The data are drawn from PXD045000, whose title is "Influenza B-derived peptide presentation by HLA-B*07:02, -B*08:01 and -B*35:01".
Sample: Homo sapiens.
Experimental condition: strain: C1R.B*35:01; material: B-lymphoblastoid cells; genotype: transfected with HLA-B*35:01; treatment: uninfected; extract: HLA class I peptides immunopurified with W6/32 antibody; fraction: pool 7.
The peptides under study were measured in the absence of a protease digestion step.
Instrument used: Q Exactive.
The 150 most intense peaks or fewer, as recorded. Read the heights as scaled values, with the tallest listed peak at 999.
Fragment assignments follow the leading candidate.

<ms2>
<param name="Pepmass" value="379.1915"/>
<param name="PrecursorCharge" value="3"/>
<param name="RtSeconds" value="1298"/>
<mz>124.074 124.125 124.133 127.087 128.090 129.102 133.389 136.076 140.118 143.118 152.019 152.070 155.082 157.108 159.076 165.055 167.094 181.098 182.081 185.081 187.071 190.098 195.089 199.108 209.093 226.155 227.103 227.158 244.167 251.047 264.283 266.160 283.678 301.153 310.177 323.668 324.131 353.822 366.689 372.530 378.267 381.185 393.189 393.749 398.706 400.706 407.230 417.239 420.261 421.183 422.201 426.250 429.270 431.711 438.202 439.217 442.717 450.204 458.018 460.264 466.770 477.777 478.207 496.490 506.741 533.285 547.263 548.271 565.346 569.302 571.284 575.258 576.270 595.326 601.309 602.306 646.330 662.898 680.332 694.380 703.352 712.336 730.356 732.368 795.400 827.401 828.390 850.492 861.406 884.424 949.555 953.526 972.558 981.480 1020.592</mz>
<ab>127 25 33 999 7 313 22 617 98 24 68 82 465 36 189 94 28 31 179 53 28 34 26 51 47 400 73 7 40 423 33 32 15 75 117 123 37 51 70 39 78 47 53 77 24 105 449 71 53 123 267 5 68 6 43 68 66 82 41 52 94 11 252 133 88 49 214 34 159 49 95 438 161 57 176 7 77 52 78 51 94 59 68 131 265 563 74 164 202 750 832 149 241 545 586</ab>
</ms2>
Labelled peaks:
  182.081 y1 +Y
  310.177 y2 +K
  407.230 y3 +P
  601.309 y5 +GH
  730.356 y6 +E
  827.401 y7 +P
  884.424 y8 +G
  442.717 y8²⁺
  981.480 y9 +P
  155.082 b2 +GP
  712.336 y6-H2O
  127.087 a2
  324.131 int(EGH)
  421.183 int(PEGH)
  438.202 int(PGPEG)
  575.258 int(PGPEGH)
  646.330 int(PEGHPK)
  136.076 imm Y
  128.090 a2 isotope
Interpretation: GPPGPEGHPKY - almost certain
Matched intensity: 41%; Cleavages seen: 8 of 10; Measured neutral mass: 1134.553 Da
Further peaks fit a co-eluting peptide: DAVREVRKY [z=3] - b2 187.071, y4 565.346, b5 571.284, y6 850.492, y7 949.555, y8 1020.592